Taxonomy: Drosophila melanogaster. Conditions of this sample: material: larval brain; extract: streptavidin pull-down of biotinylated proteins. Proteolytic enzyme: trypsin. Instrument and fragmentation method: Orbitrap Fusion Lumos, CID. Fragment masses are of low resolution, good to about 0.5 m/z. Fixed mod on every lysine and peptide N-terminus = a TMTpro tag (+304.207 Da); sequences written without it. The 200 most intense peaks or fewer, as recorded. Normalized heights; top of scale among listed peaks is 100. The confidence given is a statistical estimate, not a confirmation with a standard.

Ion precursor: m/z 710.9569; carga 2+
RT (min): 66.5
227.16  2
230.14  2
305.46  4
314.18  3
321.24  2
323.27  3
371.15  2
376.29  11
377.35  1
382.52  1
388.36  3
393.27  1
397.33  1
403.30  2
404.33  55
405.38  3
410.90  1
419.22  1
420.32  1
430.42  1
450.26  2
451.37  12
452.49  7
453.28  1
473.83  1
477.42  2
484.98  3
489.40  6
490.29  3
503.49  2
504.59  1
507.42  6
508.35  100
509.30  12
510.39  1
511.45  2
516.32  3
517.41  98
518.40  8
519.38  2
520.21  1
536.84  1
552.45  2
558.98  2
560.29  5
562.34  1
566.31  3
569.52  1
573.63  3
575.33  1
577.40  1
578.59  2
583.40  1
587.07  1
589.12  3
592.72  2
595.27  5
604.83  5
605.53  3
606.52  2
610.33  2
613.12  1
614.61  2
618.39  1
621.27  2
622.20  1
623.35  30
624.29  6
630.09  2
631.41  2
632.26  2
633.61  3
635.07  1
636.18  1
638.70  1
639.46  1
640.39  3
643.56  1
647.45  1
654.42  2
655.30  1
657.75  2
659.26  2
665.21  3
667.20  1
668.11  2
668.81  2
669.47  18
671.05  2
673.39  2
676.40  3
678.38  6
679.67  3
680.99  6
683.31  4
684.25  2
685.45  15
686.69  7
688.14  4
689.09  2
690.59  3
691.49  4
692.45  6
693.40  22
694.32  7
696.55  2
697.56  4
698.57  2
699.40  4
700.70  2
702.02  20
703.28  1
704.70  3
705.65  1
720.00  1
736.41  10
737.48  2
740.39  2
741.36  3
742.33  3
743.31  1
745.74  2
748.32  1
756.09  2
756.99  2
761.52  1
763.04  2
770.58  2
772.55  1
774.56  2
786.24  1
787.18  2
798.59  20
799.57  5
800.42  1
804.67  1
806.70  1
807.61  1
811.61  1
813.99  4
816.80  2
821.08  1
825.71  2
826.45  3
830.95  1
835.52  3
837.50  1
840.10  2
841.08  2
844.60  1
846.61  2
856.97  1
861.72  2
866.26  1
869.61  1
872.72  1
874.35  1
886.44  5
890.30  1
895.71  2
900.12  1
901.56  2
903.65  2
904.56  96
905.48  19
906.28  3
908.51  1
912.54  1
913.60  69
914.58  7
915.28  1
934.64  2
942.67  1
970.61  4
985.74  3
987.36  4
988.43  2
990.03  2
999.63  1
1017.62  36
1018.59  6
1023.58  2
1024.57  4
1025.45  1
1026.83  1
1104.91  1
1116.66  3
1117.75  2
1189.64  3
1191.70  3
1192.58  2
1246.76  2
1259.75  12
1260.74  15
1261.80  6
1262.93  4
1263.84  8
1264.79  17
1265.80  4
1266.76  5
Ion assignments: 376.29 is a1+; 404.33 is b1+; 405.38 is b1+ 13C; 451.37 is y1+; 489.40 is a2+; 508.35 is y2+; 509.30 is y2+ 13C; 517.41 is b2+; 518.40 is b2+ 13C; 623.35 is y3+; 624.29 is y3+ 13C; 685.45 is b4+; 702.02 is precursor-H2O++; 736.41 is y4+; 737.48 is y4+ 13C; 798.59 is b5+; 799.57 is b5+ 13C; 904.56 is y6+; 905.48 is y6+ 13C; 913.60 is b6+; 914.58 is b6+ 13C; 970.61 is b7+; 1017.62 is y7+; 1018.59 is y7+ 13C
Best match: VIPALN(deam)GK, confident
Mods: deamidation on N6; Monoisotopic mass: 1419.8946 Da; Precursor mass error: +3.2 ppm; Backbone bonds with an ion: 6 of 7; Observed mass: 1419.899 Da